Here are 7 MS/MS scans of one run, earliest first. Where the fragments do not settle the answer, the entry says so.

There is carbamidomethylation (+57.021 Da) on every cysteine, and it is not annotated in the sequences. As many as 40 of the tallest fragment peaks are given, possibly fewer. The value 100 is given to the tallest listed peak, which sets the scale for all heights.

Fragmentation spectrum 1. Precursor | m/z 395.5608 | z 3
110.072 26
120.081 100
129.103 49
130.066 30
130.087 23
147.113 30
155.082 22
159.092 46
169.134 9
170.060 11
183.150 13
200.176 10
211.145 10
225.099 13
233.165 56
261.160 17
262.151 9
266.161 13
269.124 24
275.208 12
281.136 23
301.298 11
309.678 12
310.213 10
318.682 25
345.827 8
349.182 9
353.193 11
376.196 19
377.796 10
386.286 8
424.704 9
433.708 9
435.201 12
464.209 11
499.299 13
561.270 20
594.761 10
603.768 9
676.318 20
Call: KVPLVSPDSSR - 0.85
Fragment matches:
110.072 26 [n/a]
120.081 100 [n/a]
129.103 49 [n/a]
130.066 30 [n/a]
130.087 23 [n/a]
147.113 30 [n/a]
155.082 22 [n/a]
159.092 46 [n/a]
169.134 9 [n/a]
170.060 11 [n/a]
183.150 13 [n/a]
200.176 10 [a2]
211.145 10 [b2-NH3]
225.099 13 [n/a]
233.165 56 [n/a]
261.160 17 [n/a]
262.151 9 [y2]
266.161 13 [n/a]
269.124 24 [n/a]
275.208 12 [n/a]
281.136 23 [y5++]
301.298 11 [n/a]
309.678 12 [n/a]
310.213 10 [n/a]
318.682 25 [n/a]
345.827 8 [n/a]
349.182 9 [y3]
353.193 11 [n/a]
376.196 19 [n/a]
377.796 10 [n/a]
386.286 8 [n/a]
424.704 9 [n/a]
433.708 9 [n/a]
435.201 12 [n/a]
464.209 11 [y4]
499.299 13 [n/a]
561.270 20 [n/a]
594.761 10 [n/a]
603.768 9 [n/a]
676.318 20 [n/a]

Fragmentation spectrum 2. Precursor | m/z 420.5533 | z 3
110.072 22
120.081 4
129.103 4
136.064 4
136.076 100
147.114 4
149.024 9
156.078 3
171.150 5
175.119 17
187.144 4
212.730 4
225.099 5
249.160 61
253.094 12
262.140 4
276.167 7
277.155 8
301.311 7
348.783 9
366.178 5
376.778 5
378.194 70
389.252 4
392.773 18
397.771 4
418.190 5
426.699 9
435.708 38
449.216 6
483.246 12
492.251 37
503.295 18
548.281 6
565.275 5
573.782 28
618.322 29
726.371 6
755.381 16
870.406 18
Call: LYLDHN(deam)NLTR - 0.98
Fragment matches:
110.072 22 [Imm-H]
120.081 4 [n/a]
129.103 4 [n/a]
136.064 4 [n/a]
136.076 100 [Imm-Y]
147.114 4 [n/a]
149.024 9 [n/a]
156.078 3 [n/a]
171.150 5 [n/a]
175.119 17 [y1]
187.144 4 [n/a]
212.730 4 [n/a]
225.099 5 [int DH-CO]
249.160 61 [a2]
253.094 12 [int DH]
262.140 4 [n/a]
276.167 7 [y2]
277.155 8 [b2]
301.311 7 [n/a]
348.783 9 [n/a]
366.178 5 [int LDH]
376.778 5 [n/a]
378.194 70 [y6++]
389.252 4 [y3]
392.773 18 [n/a]
397.771 4 [n/a]
418.190 5 [n/a]
426.699 9 [y7-H2O++]
435.708 38 [y7++]
449.216 6 [n/a]
483.246 12 [y8-H2O++]
492.251 37 [y8++]
503.295 18 [y4]
548.281 6 [n/a]
565.275 5 [n/a]
573.782 28 [y9++]
618.322 29 [y5]
726.371 6 [n/a]
755.381 16 [y6]
870.406 18 [y7]

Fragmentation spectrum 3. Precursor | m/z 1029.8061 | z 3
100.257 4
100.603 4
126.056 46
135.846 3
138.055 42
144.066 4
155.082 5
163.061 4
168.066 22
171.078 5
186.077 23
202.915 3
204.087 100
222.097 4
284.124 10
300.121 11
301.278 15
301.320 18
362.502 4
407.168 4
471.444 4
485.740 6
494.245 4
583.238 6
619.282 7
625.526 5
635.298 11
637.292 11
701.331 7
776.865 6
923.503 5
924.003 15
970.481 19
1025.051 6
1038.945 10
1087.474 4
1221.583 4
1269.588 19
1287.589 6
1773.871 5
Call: GP(ox)P(ox)GPAGAP(ox)GPQGFQGNPGEP(ox)GEP(ox)GVSGPMGPR - 0.25; else GPP(ox)GP(ox)AGAP(ox)GPQGFQGNPGEP(ox)GEP(ox)GVSGPMGPR - 0.10
Fragment matches (first sequence):
100.257 4 [n/a]
100.603 4 [n/a]
126.056 46 [n/a]
135.846 3 [n/a]
138.055 42 [n/a]
144.066 4 [n/a]
155.082 5 [n/a]
163.061 4 [n/a]
168.066 22 [n/a]
171.078 5 [b2]
186.077 23 [n/a]
202.915 3 [n/a]
204.087 100 [n/a]
222.097 4 [n/a]
284.124 10 [b3]
300.121 11 [int GEP(ox)]
301.278 15 [n/a]
301.320 18 [n/a]
362.502 4 [n/a]
407.168 4 [n/a]
471.444 4 [n/a]
485.740 6 [y10++]
494.245 4 [n/a]
583.238 6 [int PGEP(ox)GE]
619.282 7 [b8-H2O]
625.526 5 [n/a]
635.298 11 [y13++]
637.292 11 [b8]
701.331 7 [y7]
776.865 6 [y16++]
923.503 5 [n/a]
924.003 15 [n/a]
970.481 19 [y10]
1025.051 6 [n/a]
1038.945 10 [n/a]
1087.474 4 [n/a]
1221.583 4 [n/a]
1269.588 19 [y13]
1287.589 6 [n/a]
1773.871 5 [n/a]

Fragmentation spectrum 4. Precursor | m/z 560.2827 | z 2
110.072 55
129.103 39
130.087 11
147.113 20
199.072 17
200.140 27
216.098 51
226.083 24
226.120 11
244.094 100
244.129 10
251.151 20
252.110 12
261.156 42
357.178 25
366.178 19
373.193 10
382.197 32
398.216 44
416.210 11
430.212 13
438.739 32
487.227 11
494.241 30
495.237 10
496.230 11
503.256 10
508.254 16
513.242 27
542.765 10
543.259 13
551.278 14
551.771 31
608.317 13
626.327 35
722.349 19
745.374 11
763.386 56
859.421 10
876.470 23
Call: NELHLDHNK - 0.99
Peptide ends: one end was not made by the enzyme
Fragment matches:
110.072 55 [Imm-H]
129.103 39 [y1-H2O]
130.087 11 [y1-NH3]
147.113 20 [y1]
199.072 17 [n/a]
200.140 27 [n/a]
216.098 51 [a2]
226.083 24 [b2-H2O]
226.120 11 [n/a]
244.094 100 [b2]
244.129 10 [y2-NH3]
251.151 20 [int LH]
252.110 12 [int HN]
261.156 42 [y2]
357.178 25 [b3]
366.178 19 [int HLD]
373.193 10 [y6-H2O++]
382.197 32 [y6++]
398.216 44 [y3]
416.210 11 [n/a]
430.212 13 [b7++]
438.739 32 [y7++]
487.227 11 [b8++]
494.241 30 [b4]
495.237 10 [y4-H2O]
496.230 11 [n/a]
503.256 10 [y8++]
508.254 16 [n/a]
513.242 27 [y4]
542.765 10 [n/a]
543.259 13 [n/a]
551.278 14 [prec-H2O++]
551.771 31 [prec-NH3++]
608.317 13 [y5-H2O]
626.327 35 [y5]
722.349 19 [b6]
745.374 11 [y6-H2O]
763.386 56 [y6]
859.421 10 [n/a]
876.470 23 [y7]

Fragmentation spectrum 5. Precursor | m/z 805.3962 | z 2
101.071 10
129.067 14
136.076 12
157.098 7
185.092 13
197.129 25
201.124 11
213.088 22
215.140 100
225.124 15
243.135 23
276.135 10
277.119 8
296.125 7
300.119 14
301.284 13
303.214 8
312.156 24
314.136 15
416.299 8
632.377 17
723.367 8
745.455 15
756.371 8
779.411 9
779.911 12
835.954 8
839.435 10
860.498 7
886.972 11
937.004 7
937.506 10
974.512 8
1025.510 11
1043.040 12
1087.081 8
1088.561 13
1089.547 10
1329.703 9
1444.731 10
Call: TRPEVQQWYQQF - 0.60
Fragment matches:
101.071 10 [Imm-Q]
129.067 14 [n/a]
136.076 12 [Imm-Y]
157.098 7 [n/a]
185.092 13 [n/a]
197.129 25 [n/a]
201.124 11 [n/a]
213.088 22 [n/a]
215.140 100 [n/a]
225.124 15 [n/a]
243.135 23 [n/a]
276.135 10 [y2-H2O]
277.119 8 [y2-NH3]
296.125 7 [n/a]
300.119 14 [n/a]
301.284 13 [n/a]
303.214 8 [n/a]
312.156 24 [n/a]
314.136 15 [n/a]
416.299 8 [n/a]
632.377 17 [n/a]
723.367 8 [n/a]
745.455 15 [n/a]
756.371 8 [n/a]
779.411 9 [n/a]
779.911 12 [n/a]
835.954 8 [n/a]
839.435 10 [b7]
860.498 7 [n/a]
886.972 11 [n/a]
937.004 7 [n/a]
937.506 10 [n/a]
974.512 8 [n/a]
1025.510 11 [b8]
1043.040 12 [n/a]
1087.081 8 [n/a]
1088.561 13 [n/a]
1089.547 10 [n/a]
1329.703 9 [n/a]
1444.731 10 [n/a]

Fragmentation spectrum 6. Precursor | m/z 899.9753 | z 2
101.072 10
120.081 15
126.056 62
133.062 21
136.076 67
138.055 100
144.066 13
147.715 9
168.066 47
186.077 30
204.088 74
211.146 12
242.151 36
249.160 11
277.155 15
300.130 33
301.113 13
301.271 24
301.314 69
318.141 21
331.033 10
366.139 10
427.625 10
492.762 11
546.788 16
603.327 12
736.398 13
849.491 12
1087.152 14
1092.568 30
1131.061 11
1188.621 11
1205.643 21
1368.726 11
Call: IPPVNTNLENLYLQGN - 0.99
Peptide ends: one end was not made by the enzyme
Fragment matches:
101.072 10 [Imm-Q]
120.081 15 [n/a]
126.056 62 [n/a]
133.062 21 [y1]
136.076 67 [Imm-Y]
138.055 100 [n/a]
144.066 13 [n/a]
147.715 9 [n/a]
168.066 47 [n/a]
186.077 30 [n/a]
204.088 74 [n/a]
211.146 12 [b2]
242.151 36 [n/a]
249.160 11 [n/a]
277.155 15 [n/a]
300.130 33 [y3-H2O]
301.113 13 [y3-NH3]
301.271 24 [n/a]
301.314 69 [n/a]
318.141 21 [y3]
331.033 10 [n/a]
366.139 10 [n/a]
427.625 10 [n/a]
492.762 11 [n/a]
546.788 16 [n/a]
603.327 12 [n/a]
736.398 13 [b7]
849.491 12 [b8]
1087.152 14 [n/a]
1092.568 30 [b10]
1131.061 11 [n/a]
1188.621 11 [b11-NH3]
1205.643 21 [b11]
1368.726 11 [b12]

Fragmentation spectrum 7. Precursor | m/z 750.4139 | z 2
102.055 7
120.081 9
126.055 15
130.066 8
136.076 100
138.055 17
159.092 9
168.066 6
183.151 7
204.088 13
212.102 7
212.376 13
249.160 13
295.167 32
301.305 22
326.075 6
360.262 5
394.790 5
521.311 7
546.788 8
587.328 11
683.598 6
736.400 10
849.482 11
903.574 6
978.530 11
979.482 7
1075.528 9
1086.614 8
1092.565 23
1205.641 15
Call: IPPVNTNLENLYL - 0.99
Peptide ends: one end was not made by the enzyme
Fragment matches:
102.055 7 [Imm-E]
120.081 9 [n/a]
126.055 15 [n/a]
130.066 8 [n/a]
136.076 100 [Imm-Y]
138.055 17 [n/a]
159.092 9 [n/a]
168.066 6 [n/a]
183.151 7 [a2]
204.088 13 [n/a]
212.102 7 [n/a]
212.376 13 [n/a]
249.160 13 [n/a]
295.167 32 [y2]
301.305 22 [n/a]
326.075 6 [n/a]
360.262 5 [n/a]
394.790 5 [n/a]
521.311 7 [b5]
546.788 8 [n/a]
587.328 11 [n/a]
683.598 6 [n/a]
736.400 10 [b7]
849.482 11 [b8]
903.574 6 [n/a]
978.530 11 [b9]
979.482 7 [n/a]
1075.528 9 [b10-NH3]
1086.614 8 [n/a]
1092.565 23 [b10]
1205.641 15 [b11]

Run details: Species sampled: Homo sapiens. Sample conditions: material: articular cartilage; clinical group: normal (Collins grade 0-1); treatment: no treatment; time: 21 days culture; medium: low-glucose phenol red-free DMEM. The peptides come from proteins digested with trypsin. Spectra were recorded on Q Exactive HF-X using HCD fragmentation.